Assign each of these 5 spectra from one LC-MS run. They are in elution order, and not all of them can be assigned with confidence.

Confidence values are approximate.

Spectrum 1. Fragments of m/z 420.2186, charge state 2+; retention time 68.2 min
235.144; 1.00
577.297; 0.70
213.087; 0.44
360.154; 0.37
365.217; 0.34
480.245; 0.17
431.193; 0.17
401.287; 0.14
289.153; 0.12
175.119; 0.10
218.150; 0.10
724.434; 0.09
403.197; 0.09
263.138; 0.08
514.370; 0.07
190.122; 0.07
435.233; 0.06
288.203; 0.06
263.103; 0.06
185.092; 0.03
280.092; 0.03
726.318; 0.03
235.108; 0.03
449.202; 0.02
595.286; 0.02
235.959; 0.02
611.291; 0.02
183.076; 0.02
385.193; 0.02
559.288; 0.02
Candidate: YVPDFAK
Match probability: 0.75
Peak identities:
- PD-CO internal, 185.092
- PD internal, 213.087
- y2, 218.150
- DF-CO internal, 235.108
- a2, 235.144
- DF internal, 263.103
- b2, 263.138
- y5^2+, 289.153
- PDF internal, 360.154
- y3, 365.217
- PDFA internal, 431.193
- y4, 480.245
- y5-H2O, 559.288
- y5, 577.297

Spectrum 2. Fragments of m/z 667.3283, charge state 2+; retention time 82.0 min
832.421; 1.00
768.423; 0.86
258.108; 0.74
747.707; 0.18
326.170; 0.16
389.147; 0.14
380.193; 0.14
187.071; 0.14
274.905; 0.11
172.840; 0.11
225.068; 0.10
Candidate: AGEMLPQAM(+15.99)LEK
Match probability: 0.90
Modifications: oxidation on M9
Calculated monoisotopic mass: 1332.6418 Da
Error: +0.2 ppm
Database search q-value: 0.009
Peak identities:
- GE internal, 187.071
- b3, 258.108
- b4, 389.147
- y7-CH4SO, 768.423
- y7, 832.421

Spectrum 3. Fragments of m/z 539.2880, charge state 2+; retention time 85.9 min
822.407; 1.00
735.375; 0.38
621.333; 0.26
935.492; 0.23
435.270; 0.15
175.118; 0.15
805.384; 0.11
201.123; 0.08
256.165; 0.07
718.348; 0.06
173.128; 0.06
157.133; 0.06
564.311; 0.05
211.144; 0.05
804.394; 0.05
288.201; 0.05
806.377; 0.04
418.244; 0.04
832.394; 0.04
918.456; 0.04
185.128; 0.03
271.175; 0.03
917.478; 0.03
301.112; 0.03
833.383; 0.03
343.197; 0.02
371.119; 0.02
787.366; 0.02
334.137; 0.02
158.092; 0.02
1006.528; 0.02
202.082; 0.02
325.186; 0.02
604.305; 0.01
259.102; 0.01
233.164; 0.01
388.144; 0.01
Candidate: AIADFSQAVR
Match probability: 0.50
Peak identities:
- a2, 157.133
- y1-NH3, 158.092
- y1, 175.118
- b2, 185.128
- b3, 256.165
- ADF internal, 334.137
- b8-NH3, 787.366
- y7-NH3, 805.384
- y7, 822.407
- y9, 1006.528

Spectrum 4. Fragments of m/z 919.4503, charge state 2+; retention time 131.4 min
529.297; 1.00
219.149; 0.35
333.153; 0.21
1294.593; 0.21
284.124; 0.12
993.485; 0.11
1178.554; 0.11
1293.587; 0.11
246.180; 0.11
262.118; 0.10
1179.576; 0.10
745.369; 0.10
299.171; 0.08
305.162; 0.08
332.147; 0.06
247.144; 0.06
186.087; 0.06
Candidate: no confident match

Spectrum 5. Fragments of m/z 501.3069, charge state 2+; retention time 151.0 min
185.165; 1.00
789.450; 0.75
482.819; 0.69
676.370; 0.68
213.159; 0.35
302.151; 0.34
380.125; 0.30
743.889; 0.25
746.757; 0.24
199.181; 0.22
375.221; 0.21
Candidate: VLIGMLLDK
Match probability: 0.80
Peak identities:
- a2, 185.165
- b2, 213.159
- IGM internal, 302.151
- y3, 375.221
- y6, 676.370
- y7, 789.450

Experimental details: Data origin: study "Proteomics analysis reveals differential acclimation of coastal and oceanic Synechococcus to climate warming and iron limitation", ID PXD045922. Sample details: organism: Synechococcus sp; material: cells; medium: Aquil synthetic seawater. The protease here was trypsin. For these measurements the instrument was Q Exactive.